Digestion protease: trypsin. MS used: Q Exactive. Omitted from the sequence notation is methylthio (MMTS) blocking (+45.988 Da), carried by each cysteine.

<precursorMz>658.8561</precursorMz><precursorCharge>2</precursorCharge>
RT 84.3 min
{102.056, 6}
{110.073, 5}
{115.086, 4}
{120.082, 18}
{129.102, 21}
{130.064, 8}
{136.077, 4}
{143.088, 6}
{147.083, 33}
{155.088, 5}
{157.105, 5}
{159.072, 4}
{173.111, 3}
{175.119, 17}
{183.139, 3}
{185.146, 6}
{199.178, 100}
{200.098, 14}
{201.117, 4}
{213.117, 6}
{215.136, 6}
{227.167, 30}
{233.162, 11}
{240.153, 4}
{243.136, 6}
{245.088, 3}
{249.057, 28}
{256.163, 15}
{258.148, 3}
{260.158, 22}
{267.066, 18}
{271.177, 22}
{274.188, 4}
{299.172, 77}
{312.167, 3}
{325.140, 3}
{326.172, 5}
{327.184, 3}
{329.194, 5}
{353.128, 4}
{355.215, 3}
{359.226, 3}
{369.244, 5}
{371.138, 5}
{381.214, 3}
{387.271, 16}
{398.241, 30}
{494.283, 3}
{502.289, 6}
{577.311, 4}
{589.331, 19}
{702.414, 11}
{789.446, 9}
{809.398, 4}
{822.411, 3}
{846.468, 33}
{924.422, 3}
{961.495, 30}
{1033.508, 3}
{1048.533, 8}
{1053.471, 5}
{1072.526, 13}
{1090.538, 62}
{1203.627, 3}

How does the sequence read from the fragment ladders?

With m/z 658.8561 and charge 2+, the precursor has a neutral mass of 1315.698 Da.

Reading the y ions from the C-terminus, with water plus a proton (19.018) as the start:
y1 175.119: +156.101 = R
y2 274.188: +99.069 = V
y3 387.271: +113.083 = L/I
y5 589.331: +202.060 = a gap that may be A + M, or D + S (this step gives no order)
y6 702.414: +113.083 = L/I
y7 789.446: +87.032 = S
y8 846.468: +57.022 = G
y9 961.495: +115.027 = D
y10 1090.538: +129.043 = E
y11 1203.627: +113.089 = L/I
Gap between the last y ion and the whole peptide (MH+): 113.08 = L/I

These singly charged ions give only part of the sequence: LLEDGSL[gap 202.060]LVR. Leu and Ile weigh the same, so both are written L.

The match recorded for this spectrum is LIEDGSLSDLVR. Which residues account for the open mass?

202.060 = SD (calculated 202.059)
Total: 1315.698 Da calculated, 1315.698 Da from the precursor.

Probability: 99%
Fragment annotation: 199.18 -> a2+ | 1090.54 -> y10+ | 846.47 -> y8+ | 961.50 -> y9+ | 589.33 -> y5+ | 175.12 -> y1+ | 387.27 -> y3+ | 1072.53 -> y10-H2O+ | 702.41 -> y6+ | 789.45 -> y7+ | 102.06 -> imm(E) | 274.19 -> y2+ | 1203.63 -> y11+